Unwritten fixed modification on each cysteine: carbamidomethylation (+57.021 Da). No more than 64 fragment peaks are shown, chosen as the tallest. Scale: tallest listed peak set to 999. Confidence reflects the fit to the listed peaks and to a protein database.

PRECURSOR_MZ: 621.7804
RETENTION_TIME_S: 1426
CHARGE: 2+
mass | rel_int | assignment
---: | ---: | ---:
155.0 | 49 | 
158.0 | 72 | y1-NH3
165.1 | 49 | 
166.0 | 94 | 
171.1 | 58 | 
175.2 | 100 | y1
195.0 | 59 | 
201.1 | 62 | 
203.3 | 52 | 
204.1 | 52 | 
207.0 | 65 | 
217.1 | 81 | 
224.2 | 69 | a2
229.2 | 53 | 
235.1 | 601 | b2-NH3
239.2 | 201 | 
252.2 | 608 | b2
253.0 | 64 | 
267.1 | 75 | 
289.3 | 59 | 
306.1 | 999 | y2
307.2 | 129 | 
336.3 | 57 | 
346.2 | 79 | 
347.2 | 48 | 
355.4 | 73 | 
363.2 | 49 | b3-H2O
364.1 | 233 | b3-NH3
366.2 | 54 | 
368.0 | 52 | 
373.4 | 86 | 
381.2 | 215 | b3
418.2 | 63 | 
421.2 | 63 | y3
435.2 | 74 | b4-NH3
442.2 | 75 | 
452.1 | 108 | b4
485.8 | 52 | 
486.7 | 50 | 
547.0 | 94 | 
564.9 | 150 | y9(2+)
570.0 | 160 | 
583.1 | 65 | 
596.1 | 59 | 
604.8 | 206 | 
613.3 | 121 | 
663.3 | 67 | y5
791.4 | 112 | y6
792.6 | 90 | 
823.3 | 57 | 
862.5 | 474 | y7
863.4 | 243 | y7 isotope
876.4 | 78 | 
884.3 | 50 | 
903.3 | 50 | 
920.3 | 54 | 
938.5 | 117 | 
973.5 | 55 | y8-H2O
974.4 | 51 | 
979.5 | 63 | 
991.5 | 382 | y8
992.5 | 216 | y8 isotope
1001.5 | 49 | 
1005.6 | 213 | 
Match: NHEAQIQ[Deamidated]DMR 0.95
Modifications: deamidation on Q7
Elemental formula: C49H79N17O19S
Mass error: +0.3 ppm
Bonds covered: 8 of 9
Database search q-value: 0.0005
Taxon: Homo sapiens
Neutral mass: 1241.546 Da

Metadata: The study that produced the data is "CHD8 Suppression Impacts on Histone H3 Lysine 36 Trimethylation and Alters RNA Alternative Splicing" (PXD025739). Sample species: Homo sapiens. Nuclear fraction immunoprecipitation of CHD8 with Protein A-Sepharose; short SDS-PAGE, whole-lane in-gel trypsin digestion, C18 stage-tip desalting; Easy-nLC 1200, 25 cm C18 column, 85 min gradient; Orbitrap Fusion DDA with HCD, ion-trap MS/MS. Conditions of this sample: strain: iPSC-derived neural progenitor line GM8330-8; material: nuclear fraction; treatment: CHD8 immunoprecipitation (antibody NB100-60418, C-terminal); extract: co-immunoprecipitate, in-gel trypsin digest. The proteins were cleaved with trypsin. The measurements used Orbitrap Fusion as the mass spectrometer and HCD for fragmentation. Expect fragment mass errors of up to 0.5 m/z.